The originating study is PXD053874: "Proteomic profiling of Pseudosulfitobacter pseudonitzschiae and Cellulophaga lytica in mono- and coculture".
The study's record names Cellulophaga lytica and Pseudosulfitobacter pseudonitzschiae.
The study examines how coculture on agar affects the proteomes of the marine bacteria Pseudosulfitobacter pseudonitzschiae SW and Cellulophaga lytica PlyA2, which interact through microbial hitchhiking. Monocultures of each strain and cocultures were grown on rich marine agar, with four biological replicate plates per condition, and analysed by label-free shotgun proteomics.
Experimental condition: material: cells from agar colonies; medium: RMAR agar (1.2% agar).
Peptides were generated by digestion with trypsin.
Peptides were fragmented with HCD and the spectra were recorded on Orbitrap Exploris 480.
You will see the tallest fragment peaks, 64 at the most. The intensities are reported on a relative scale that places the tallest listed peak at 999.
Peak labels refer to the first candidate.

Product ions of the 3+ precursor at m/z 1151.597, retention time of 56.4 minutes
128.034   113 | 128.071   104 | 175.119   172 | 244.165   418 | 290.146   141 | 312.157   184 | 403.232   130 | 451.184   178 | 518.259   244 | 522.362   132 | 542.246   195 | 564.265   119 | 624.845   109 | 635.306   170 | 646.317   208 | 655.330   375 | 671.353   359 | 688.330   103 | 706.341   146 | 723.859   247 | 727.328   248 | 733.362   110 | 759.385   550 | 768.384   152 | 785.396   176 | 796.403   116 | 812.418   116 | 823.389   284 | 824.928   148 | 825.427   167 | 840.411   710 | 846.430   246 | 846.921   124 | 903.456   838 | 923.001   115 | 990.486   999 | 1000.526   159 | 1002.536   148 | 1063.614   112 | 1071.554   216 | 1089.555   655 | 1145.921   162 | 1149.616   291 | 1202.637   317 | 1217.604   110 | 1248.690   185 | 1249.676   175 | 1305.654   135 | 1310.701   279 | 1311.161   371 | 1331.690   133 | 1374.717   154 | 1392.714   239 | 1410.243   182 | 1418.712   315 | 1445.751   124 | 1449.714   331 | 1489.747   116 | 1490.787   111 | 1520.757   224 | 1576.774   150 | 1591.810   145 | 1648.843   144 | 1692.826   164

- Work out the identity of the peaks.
  175.119: y1
290.146: y2
403.232: y3
518.259: y4
646.317: y5
846.430: y7
903.456: y8
990.486: y9
1089.555: y10
1202.637: y11
1331.690: y12
1418.712: y13
1489.747: y14
1576.774: y15
727.328: b7
840.411: b8
1149.616: b11
1248.690: b12
1071.554: y10-H2O
823.389: b8-NH3
812.418: a8
1145.921: precursor-NH3+++
312.157: int. PVD
522.362: int. PLVVL
542.246: int. PVDTE
655.330: int. PVDTEI

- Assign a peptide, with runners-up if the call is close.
  #1 NAPVDTEIPLVVLVNGSSASASEIVSGSLQDLDR: 99%